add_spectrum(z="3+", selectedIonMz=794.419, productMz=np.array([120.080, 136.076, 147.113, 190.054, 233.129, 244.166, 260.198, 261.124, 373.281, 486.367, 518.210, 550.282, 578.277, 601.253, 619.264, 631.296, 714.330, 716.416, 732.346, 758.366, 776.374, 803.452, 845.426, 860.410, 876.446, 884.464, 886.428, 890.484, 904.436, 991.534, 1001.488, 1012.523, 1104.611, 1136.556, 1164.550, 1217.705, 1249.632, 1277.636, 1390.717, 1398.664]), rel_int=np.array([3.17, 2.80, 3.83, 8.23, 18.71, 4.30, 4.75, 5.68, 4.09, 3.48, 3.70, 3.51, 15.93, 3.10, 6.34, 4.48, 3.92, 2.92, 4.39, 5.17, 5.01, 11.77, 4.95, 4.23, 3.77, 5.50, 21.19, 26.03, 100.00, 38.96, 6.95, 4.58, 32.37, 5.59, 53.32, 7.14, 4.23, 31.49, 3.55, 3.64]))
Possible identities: {"C[Pyro-carbamidomethyl]IAIHPTQPYILTSSDDLLIK": "more likely than not"}
Fragment annotation:
| m/z | ion |
|---|---|
| 136.076 | immonium Y |
| 147.113 | y1 |
| 233.129 | internal PY-28 |
| 260.198 | y2 |
| 261.124 | internal PY |
| 373.281 | y3 |
| 486.367 | y4 |
| 550.282 | a5 |
| 578.277 | b5 |
| 716.416 | y6 |
| 758.366 | b7-18 |
| 776.374 | b7 |
| 803.452 | y7 |
| 876.446 | a8 |
| 886.428 | b8-18 |
| 890.484 | y8 |
| 904.436 | b8 |
| 991.534 | y9 |
| 1001.488 | b9 |
| 1104.611 | y10 |
| 1136.556 | a10 |
| 1164.550 | b10 |
| 1217.705 | y11 |
| 1277.636 | b11 |
| 1390.717 | b12 |

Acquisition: Species in the dataset: Spodoptera frugiperda and Trichoplusia ni. The digestion used trypsin. Fragment m/z values are singly charged equivalents where a charge could be assigned, and as recorded otherwise.